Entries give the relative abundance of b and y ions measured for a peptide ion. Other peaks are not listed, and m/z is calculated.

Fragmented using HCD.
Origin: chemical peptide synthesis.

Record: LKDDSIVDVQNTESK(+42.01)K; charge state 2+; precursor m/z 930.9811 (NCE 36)
mz 147.113 intens 17 y1
mz 242.186 intens 43 b2
mz 317.218 intens 61 y2
mz 357.213 intens 39 b3
mz 404.250 intens 69 y3
mz 472.240 intens 25 b4
mz 533.293 intens 25 y4
mz 559.272 intens 22 b5
mz 634.341 intens 19 y5
mz 748.384 intens 57 y6
mz 771.425 intens 17 b7
mz 876.442 intens 20 y7
mz 975.511 intens 62 y8
mz 1090.537 intens 100 y9
mz 1189.606 intens 85 y10

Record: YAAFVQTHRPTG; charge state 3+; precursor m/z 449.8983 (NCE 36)
mz 177.087 intens 3 y2
mz 235.108 intens 23 b2
mz 274.140 intens 18 y3
mz 284.154 intens 6 y5++
mz 306.145 intens 5 b3
mz 334.677 intens 6 y6++
mz 398.707 intens 5 y7++
mz 430.241 intens 27 y4
mz 448.241 intens 11 y8++
mz 521.775 intens 6 y9++
mz 557.294 intens 6 y10++
mz 567.300 intens 46 y5
mz 592.812 intens 2 y11++
mz 668.347 intens 92 y6
mz 796.406 intens 100 y7
mz 895.474 intens 53 y8
mz 1042.543 intens 8 y9

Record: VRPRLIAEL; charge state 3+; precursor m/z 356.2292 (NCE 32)
mz 132.102 intens 100 y1
mz 255.169 intens 83 b4++
mz 256.177 intens 27 b2
mz 311.711 intens 51 b5++
mz 368.253 intens 93 b6++
mz 403.772 intens 85 b7++
mz 468.293 intens 78 b8++
mz 735.499 intens 15 b6
mz 806.536 intens 10 b7